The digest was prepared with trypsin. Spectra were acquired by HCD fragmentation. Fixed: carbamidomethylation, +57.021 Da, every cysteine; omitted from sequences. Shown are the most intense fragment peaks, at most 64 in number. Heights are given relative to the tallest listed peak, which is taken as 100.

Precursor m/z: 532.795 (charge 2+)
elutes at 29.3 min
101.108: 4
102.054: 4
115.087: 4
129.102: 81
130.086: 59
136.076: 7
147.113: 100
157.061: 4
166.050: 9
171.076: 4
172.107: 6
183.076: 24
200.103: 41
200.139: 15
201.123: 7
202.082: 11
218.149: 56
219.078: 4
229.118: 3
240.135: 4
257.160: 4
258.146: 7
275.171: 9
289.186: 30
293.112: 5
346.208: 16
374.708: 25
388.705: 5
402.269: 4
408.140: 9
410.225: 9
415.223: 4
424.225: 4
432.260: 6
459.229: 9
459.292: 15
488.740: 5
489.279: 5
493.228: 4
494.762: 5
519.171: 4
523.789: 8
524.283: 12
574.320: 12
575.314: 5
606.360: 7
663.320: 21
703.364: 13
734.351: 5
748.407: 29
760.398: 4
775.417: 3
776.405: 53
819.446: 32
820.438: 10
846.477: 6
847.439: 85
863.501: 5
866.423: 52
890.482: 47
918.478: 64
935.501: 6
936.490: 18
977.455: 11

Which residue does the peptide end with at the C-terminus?
K, lysine.

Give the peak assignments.
y1 +K	147.113
y2 +A	218.149
y3 +A	289.186
y4 +I	402.269
y5 +G	459.292
y6 +F	606.360
y8 +TR	863.501
y8(2+)	432.260
y9(2+) +N	489.279
b2 +SN	202.082
b4 +TR	459.229
b6 +FG	663.320
b7 +I	776.405
b7(2+)	388.705
b8 +A	847.439
b8(2+)	424.225
b9 +A	918.478
y1-H2O	129.102
y1-NH3	130.086
y2-H2O	200.139
y2-NH3	201.123
y8-NH3	846.477
b8-H2O(2+)	415.223
a7	748.407
a8	819.446
a9	890.482
prec-H2O(2+)	523.789
prec-NH3(2+)	524.283
imm(K)	101.108

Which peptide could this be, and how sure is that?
{"SNTRFGIAAK": 0.99}

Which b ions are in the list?
b2, b4, b6, b7, b8 and b9.

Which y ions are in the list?
y1, y2, y3, y4, y5, y6, y8 and y9.

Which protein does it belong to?
Non-selective voltage-gated ion channel VDAC1 (VDAC1, P21796), residues 215 to 224.